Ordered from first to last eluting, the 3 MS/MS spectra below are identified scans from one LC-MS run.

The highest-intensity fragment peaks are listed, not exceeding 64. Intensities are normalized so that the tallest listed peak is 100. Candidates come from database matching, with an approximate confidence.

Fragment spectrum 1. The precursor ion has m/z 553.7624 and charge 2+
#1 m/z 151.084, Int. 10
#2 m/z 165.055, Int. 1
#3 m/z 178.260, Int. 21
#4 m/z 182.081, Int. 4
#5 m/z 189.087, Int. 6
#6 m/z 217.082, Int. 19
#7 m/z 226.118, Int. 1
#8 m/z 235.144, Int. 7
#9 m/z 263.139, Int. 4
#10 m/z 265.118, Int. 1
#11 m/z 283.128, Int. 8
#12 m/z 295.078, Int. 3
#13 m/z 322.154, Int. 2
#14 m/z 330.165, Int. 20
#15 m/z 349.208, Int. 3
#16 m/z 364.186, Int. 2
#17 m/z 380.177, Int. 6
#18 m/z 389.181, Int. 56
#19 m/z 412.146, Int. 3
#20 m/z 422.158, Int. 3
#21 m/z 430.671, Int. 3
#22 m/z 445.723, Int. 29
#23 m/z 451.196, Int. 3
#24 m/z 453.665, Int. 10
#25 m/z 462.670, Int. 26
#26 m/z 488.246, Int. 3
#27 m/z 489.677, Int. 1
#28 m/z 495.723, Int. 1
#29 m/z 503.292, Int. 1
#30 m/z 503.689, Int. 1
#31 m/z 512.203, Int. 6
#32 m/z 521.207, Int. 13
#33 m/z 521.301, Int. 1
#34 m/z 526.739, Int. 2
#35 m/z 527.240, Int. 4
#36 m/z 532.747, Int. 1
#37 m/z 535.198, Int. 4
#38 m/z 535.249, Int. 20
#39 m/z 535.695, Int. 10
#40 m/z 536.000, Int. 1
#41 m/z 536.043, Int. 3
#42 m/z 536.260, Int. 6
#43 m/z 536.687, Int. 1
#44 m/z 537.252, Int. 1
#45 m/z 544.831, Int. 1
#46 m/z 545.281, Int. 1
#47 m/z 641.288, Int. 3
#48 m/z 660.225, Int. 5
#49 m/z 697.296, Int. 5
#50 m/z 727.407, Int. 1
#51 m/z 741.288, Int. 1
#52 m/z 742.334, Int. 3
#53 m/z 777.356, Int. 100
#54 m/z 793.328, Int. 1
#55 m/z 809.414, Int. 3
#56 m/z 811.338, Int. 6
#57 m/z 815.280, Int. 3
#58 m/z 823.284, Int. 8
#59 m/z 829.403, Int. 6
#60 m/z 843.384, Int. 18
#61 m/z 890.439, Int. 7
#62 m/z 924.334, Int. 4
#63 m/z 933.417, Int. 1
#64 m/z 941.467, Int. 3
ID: SEIPQTERM(+15.99)
Estimated confidence: almost certain
Chemical formula: C44H75N13O18S
Explained intensity: 49%
Cleavages seen: 5 of 8
Source protein: SAP domain-containing ribonucleoprotein (SARNP, P82979)
Taxon: Homo sapiens
Fragment annotation:
#1 m/z 151.084, Int. 10 (none)
#2 m/z 165.055, Int. 1 (none)
#3 m/z 178.260, Int. 21 (none)
#4 m/z 182.081, Int. 4 (none)
#5 m/z 189.087, Int. 6 (a2)
#6 m/z 217.082, Int. 19 (b2)
#7 m/z 226.118, Int. 1 (int(PQ))
#8 m/z 235.144, Int. 7 (none)
#9 m/z 263.139, Int. 4 (none)
#10 m/z 265.118, Int. 1 (none)
#11 m/z 283.128, Int. 8 (none)
#12 m/z 295.078, Int. 3 (none)
#13 m/z 322.154, Int. 2 (y2)
#14 m/z 330.165, Int. 20 (b3)
#15 m/z 349.208, Int. 3 (none)
#16 m/z 364.186, Int. 2 (none)
#17 m/z 380.177, Int. 6 (y6-H2O(2+))
#18 m/z 389.181, Int. 56 (y6(2+))
#19 m/z 412.146, Int. 3 (none)
#20 m/z 422.158, Int. 3 (none)
#21 m/z 430.671, Int. 3 (none)
#22 m/z 445.723, Int. 29 (y7(2+))
#23 m/z 451.196, Int. 3 (y3)
#24 m/z 453.665, Int. 10 (none)
#25 m/z 462.670, Int. 26 (none)
#26 m/z 488.246, Int. 3 (y4-CH4SO)
#27 m/z 489.677, Int. 1 (none)
#28 m/z 495.723, Int. 1 (none)
#29 m/z 503.292, Int. 1 (none)
#30 m/z 503.689, Int. 1 (none)
#31 m/z 512.203, Int. 6 (none)
#32 m/z 521.207, Int. 13 (none)
#33 m/z 521.301, Int. 1 (none)
#34 m/z 526.739, Int. 2 (none)
#35 m/z 527.240, Int. 4 (none)
#36 m/z 532.747, Int. 1 (none)
#37 m/z 535.198, Int. 4 (none)
#38 m/z 535.249, Int. 20 (none)
#39 m/z 535.695, Int. 10 (none)
#40 m/z 536.000, Int. 1 (none)
#41 m/z 536.043, Int. 3 (none)
#42 m/z 536.260, Int. 6 (none)
#43 m/z 536.687, Int. 1 (none)
#44 m/z 537.252, Int. 1 (none)
#45 m/z 544.831, Int. 1 (none)
#46 m/z 545.281, Int. 1 (none)
#47 m/z 641.288, Int. 3 (none)
#48 m/z 660.225, Int. 5 (none)
#49 m/z 697.296, Int. 5 (none)
#50 m/z 727.407, Int. 1 (none)
#51 m/z 741.288, Int. 1 (none)
#52 m/z 742.334, Int. 3 (none)
#53 m/z 777.356, Int. 100 (y6)
#54 m/z 793.328, Int. 1 (none)
#55 m/z 809.414, Int. 3 (none)
#56 m/z 811.338, Int. 6 (none)
#57 m/z 815.280, Int. 3 (none)
#58 m/z 823.284, Int. 8 (none)
#59 m/z 829.403, Int. 6 (none)
#60 m/z 843.384, Int. 18 (none)
#61 m/z 890.439, Int. 7 (y7)
#62 m/z 924.334, Int. 4 (none)
#63 m/z 933.417, Int. 1 (none)
#64 m/z 941.467, Int. 3 (b8)

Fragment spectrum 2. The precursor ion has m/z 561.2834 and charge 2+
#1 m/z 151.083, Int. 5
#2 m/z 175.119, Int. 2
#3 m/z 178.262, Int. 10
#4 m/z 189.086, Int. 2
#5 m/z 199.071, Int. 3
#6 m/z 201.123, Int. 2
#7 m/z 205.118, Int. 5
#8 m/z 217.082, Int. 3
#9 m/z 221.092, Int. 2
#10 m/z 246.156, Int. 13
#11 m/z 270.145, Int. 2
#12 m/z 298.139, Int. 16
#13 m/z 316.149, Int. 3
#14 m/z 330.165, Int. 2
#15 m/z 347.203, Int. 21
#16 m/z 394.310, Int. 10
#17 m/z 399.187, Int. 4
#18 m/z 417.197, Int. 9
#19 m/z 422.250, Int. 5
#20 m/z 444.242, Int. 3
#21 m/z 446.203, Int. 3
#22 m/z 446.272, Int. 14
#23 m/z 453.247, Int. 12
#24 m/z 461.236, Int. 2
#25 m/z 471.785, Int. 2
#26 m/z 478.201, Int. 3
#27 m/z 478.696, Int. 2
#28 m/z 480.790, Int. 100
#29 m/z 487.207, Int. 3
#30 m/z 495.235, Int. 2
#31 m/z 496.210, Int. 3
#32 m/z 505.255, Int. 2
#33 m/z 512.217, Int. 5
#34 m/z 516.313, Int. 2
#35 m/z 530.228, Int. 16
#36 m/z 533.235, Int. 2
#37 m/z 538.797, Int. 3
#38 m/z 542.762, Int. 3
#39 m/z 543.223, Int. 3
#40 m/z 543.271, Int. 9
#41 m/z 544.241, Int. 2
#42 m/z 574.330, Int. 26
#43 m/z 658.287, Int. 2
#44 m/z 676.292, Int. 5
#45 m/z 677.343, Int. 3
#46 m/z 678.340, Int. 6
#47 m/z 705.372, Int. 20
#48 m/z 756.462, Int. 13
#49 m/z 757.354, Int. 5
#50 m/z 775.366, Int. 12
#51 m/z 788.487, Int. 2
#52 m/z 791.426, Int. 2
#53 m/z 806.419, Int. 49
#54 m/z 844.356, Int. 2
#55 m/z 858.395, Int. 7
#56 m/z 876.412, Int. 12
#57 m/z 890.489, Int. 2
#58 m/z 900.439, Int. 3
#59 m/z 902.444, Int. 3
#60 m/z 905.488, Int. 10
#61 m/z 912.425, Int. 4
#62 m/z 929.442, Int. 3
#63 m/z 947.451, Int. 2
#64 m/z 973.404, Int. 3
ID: DTVTMQVTAR
Estimated confidence: almost certain
Chemical formula: C45H80N14O17S
Explained intensity: 54%
Cleavages seen: 8 of 9
Source protein: Coatomer subunit gamma-1 (COPG1, Q9Y678)
Taxon: Homo sapiens
Fragment annotation:
#1 m/z 151.083, Int. 5 (none)
#2 m/z 175.119, Int. 2 (y1)
#3 m/z 178.262, Int. 10 (none)
#4 m/z 189.086, Int. 2 (a2)
#5 m/z 199.071, Int. 3 (b2-H2O)
#6 m/z 201.123, Int. 2 (int(TV))
#7 m/z 205.118, Int. 5 (none)
#8 m/z 217.082, Int. 3 (b2)
#9 m/z 221.092, Int. 2 (none)
#10 m/z 246.156, Int. 13 (y2)
#11 m/z 270.145, Int. 2 (none)
#12 m/z 298.139, Int. 16 (b3-H2O)
#13 m/z 316.149, Int. 3 (b3)
#14 m/z 330.165, Int. 2 (none)
#15 m/z 347.203, Int. 21 (y3)
#16 m/z 394.310, Int. 10 (none)
#17 m/z 399.187, Int. 4 (b4-H2O)
#18 m/z 417.197, Int. 9 (b4)
#19 m/z 422.250, Int. 5 (none)
#20 m/z 444.242, Int. 3 (y8-H2O(2+))
#21 m/z 446.203, Int. 3 (none)
#22 m/z 446.272, Int. 14 (y4)
#23 m/z 453.247, Int. 12 (y8(2+))
#24 m/z 461.236, Int. 2 (none)
#25 m/z 471.785, Int. 2 (none)
#26 m/z 478.201, Int. 3 (none)
#27 m/z 478.696, Int. 2 (none)
#28 m/z 480.790, Int. 100 (none)
#29 m/z 487.207, Int. 3 (none)
#30 m/z 495.235, Int. 2 (none)
#31 m/z 496.210, Int. 3 (none)
#32 m/z 505.255, Int. 2 (none)
#33 m/z 512.217, Int. 5 (none)
#34 m/z 516.313, Int. 2 (none)
#35 m/z 530.228, Int. 16 (b5-H2O)
#36 m/z 533.235, Int. 2 (none)
#37 m/z 538.797, Int. 3 (none)
#38 m/z 542.762, Int. 3 (none)
#39 m/z 543.223, Int. 3 (none)
#40 m/z 543.271, Int. 9 (none)
#41 m/z 544.241, Int. 2 (none)
#42 m/z 574.330, Int. 26 (y5)
#43 m/z 658.287, Int. 2 (b6-H2O)
#44 m/z 676.292, Int. 5 (b6)
#45 m/z 677.343, Int. 3 (none)
#46 m/z 678.340, Int. 6 (none)
#47 m/z 705.372, Int. 20 (y6)
#48 m/z 756.462, Int. 13 (none)
#49 m/z 757.354, Int. 5 (b7-H2O)
#50 m/z 775.366, Int. 12 (b7)
#51 m/z 788.487, Int. 2 (none)
#52 m/z 791.426, Int. 2 (none)
#53 m/z 806.419, Int. 49 (y7)
#54 m/z 844.356, Int. 2 (none)
#55 m/z 858.395, Int. 7 (b8-H2O)
#56 m/z 876.412, Int. 12 (b8)
#57 m/z 890.489, Int. 2 (none)
#58 m/z 900.439, Int. 3 (none)
#59 m/z 902.444, Int. 3 (none)
#60 m/z 905.488, Int. 10 (y8)
#61 m/z 912.425, Int. 4 (none)
#62 m/z 929.442, Int. 3 (b9-H2O)
#63 m/z 947.451, Int. 2 (b9)
#64 m/z 973.404, Int. 3 (none)

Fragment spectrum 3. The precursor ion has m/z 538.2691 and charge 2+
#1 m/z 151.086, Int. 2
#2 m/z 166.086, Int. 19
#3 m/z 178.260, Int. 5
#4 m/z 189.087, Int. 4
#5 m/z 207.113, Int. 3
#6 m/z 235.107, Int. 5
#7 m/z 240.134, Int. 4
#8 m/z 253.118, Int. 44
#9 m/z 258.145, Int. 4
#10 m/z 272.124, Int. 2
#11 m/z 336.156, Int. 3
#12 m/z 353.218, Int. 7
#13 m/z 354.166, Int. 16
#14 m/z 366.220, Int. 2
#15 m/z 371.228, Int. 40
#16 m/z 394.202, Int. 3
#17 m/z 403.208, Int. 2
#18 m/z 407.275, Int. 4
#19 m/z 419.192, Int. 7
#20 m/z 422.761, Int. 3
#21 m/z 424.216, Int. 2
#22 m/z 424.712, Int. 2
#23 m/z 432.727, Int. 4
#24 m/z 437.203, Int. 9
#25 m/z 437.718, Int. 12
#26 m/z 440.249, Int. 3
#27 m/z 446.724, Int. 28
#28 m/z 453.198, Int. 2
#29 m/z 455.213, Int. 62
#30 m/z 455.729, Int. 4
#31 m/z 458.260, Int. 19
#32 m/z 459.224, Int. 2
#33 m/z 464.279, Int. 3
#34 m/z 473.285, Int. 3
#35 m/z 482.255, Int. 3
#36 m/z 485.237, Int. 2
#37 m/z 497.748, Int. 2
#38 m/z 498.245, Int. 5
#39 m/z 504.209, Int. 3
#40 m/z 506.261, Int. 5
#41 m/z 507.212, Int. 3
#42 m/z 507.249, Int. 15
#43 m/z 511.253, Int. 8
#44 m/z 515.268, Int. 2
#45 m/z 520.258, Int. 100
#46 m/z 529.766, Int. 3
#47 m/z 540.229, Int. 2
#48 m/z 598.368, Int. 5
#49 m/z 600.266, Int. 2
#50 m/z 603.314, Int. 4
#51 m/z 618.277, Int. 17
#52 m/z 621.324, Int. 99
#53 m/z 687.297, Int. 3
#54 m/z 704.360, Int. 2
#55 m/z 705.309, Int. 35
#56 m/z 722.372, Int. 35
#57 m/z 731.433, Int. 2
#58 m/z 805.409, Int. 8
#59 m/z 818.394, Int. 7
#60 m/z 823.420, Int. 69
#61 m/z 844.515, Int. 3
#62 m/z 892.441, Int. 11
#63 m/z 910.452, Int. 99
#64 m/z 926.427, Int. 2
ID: KEISYTTSF
Estimated confidence: almost certain
Chemical formula: C49H74N10O17
Explained intensity: 75%
Cleavages seen: 7 of 8
Source protein: Broad substrate specificity ATP-binding cassette transporter ABCG2 (ABCG2, Q9UNQ0)
Taxon: Homo sapiens
Fragment annotation:
#1 m/z 151.086, Int. 2 (none)
#2 m/z 166.086, Int. 19 (y1)
#3 m/z 178.260, Int. 5 (none)
#4 m/z 189.087, Int. 4 (int(TS))
#5 m/z 207.113, Int. 3 (none)
#6 m/z 235.107, Int. 5 (y2-H2O)
#7 m/z 240.134, Int. 4 (b2-H2O)
#8 m/z 253.118, Int. 44 (y2)
#9 m/z 258.145, Int. 4 (b2)
#10 m/z 272.124, Int. 2 (none)
#11 m/z 336.156, Int. 3 (y3-H2O)
#12 m/z 353.218, Int. 7 (b3-H2O)
#13 m/z 354.166, Int. 16 (y3)
#14 m/z 366.220, Int. 2 (none)
#15 m/z 371.228, Int. 40 (b3)
#16 m/z 394.202, Int. 3 (none)
#17 m/z 403.208, Int. 2 (b7-H2O(2+))
#18 m/z 407.275, Int. 4 (none)
#19 m/z 419.192, Int. 7 (none)
#20 m/z 422.761, Int. 3 (none)
#21 m/z 424.216, Int. 2 (none)
#22 m/z 424.712, Int. 2 (none)
#23 m/z 432.727, Int. 4 (none)
#24 m/z 437.203, Int. 9 (y4-H2O)
#25 m/z 437.718, Int. 12 (none)
#26 m/z 440.249, Int. 3 (b4-H2O)
#27 m/z 446.724, Int. 28 (b8-H2O(2+))
#28 m/z 453.198, Int. 2 (int(SYTT))
#29 m/z 455.213, Int. 62 (y4)
#30 m/z 455.729, Int. 4 (b8(2+))
#31 m/z 458.260, Int. 19 (b4)
#32 m/z 459.224, Int. 2 (none)
#33 m/z 464.279, Int. 3 (none)
#34 m/z 473.285, Int. 3 (none)
#35 m/z 482.255, Int. 3 (none)
#36 m/z 485.237, Int. 2 (none)
#37 m/z 497.748, Int. 2 (none)
#38 m/z 498.245, Int. 5 (none)
#39 m/z 504.209, Int. 3 (none)
#40 m/z 506.261, Int. 5 (none)
#41 m/z 507.212, Int. 3 (none)
#42 m/z 507.249, Int. 15 (none)
#43 m/z 511.253, Int. 8 (none)
#44 m/z 515.268, Int. 2 (none)
#45 m/z 520.258, Int. 100 (none)
#46 m/z 529.766, Int. 3 (none)
#47 m/z 540.229, Int. 2 (none)
#48 m/z 598.368, Int. 5 (none)
#49 m/z 600.266, Int. 2 (y5-H2O)
#50 m/z 603.314, Int. 4 (b5-H2O)
#51 m/z 618.277, Int. 17 (y5)
#52 m/z 621.324, Int. 99 (b5)
#53 m/z 687.297, Int. 3 (y6-H2O)
#54 m/z 704.360, Int. 2 (b6-H2O)
#55 m/z 705.309, Int. 35 (y6)
#56 m/z 722.372, Int. 35 (b6)
#57 m/z 731.433, Int. 2 (none)
#58 m/z 805.409, Int. 8 (b7-H2O)
#59 m/z 818.394, Int. 7 (y7)
#60 m/z 823.420, Int. 69 (b7)
#61 m/z 844.515, Int. 3 (none)
#62 m/z 892.441, Int. 11 (b8-H2O)
#63 m/z 910.452, Int. 99 (b8)
#64 m/z 926.427, Int. 2 (none)

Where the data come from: Origin (species): Homo sapiens. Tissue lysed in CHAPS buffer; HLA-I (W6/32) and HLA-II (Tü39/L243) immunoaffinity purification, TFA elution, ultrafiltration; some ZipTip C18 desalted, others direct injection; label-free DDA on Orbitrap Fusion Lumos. Conditions of this sample: material: brain tumor tissue; clinical group: medulloblastoma; extract: HLA class I immunoprecipitation (W6/32). Sample preparation did not include digestion with a protease. Precursors were fragmented using CID; instrument: Orbitrap Fusion Lumos.